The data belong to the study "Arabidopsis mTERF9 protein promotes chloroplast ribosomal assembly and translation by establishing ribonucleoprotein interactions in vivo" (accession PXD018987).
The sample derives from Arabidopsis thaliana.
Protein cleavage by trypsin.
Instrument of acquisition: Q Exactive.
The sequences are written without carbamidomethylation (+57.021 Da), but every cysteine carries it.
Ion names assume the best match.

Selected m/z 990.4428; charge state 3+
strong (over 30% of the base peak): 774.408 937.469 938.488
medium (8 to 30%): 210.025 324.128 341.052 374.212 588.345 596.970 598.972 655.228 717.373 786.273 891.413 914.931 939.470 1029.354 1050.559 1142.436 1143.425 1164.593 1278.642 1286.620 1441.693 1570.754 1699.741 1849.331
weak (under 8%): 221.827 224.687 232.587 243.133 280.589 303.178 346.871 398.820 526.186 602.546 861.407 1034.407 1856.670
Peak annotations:
243.133,int(EI)
303.178,y2
324.128,b3
374.212,y3
526.186,b5
588.345,y5
655.228,b6
774.408,y7
786.273,b7
937.469,y8
1029.354,b9
1050.559,y9
1142.436,b10
1164.593,y10
1278.642,y11
1441.693,y12
1570.754,y13
Assignment: ADHSDEMNEIKEEYNNLYGETLAQR, very strong, 99%
Error: -2.7 ppm
Intensity explained: 63%
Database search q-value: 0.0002
Precursor neutral mass: 2968.307 Da
Order taken from the database: A1-H3, S4-D5, N8-E9, K11-E12, G19-E20, T21-L22, Q24-R25